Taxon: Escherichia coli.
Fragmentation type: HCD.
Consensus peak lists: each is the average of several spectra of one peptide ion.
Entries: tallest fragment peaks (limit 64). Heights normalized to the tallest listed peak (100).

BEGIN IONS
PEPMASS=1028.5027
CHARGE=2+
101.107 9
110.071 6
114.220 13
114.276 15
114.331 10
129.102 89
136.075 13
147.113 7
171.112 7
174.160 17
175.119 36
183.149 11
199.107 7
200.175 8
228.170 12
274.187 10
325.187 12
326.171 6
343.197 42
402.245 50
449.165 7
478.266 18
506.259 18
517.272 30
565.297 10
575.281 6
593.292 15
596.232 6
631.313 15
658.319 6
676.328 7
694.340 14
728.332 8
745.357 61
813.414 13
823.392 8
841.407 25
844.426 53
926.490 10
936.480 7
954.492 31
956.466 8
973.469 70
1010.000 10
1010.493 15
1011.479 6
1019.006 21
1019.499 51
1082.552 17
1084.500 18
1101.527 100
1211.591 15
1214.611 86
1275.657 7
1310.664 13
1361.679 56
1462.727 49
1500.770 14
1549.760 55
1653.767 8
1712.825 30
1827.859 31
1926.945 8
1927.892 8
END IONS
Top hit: KVDYSTFLQ(deam)EVNNDQVR
Estimated confidence: 0.65
Competing matches: KVDYSTFLQEVN(deam)NDQVR, probability 0.30
The fragments leave the site open.
Protein: ATP-dependent zinc metalloprotease FtsH (ftsH, P0AAI3)
Residues: 31-47
Protein's organism: Escherichia coli
Peak assignments under the best match: {"101.107": "a1", "136.075": "Y immonium", "175.119": "y1", "200.175": "a2", "228.170": "b2", "274.187": "y2", "325.187": "b3-18", "326.171": "b3-17", "343.197": "b3", "402.245": "y3", "478.266": "a4", "506.259": "b4", "517.272": "y4", "565.297": "a5", "575.281": "b5-18", "593.292": "b5", "631.313": "y5", "676.328": "b6-18", "694.340": "b6", "728.332": "y6-17", "745.357": "y6", "813.414": "a7", "823.392": "b7-18", "841.407": "b7", "844.426": "y7", "926.490": "a8", "936.480": "b8-18", "954.492": "b8", "973.469": "y8", "1019.499": "prec-18(2+)", "1084.500": "y9-18", "1927.892": "y16"}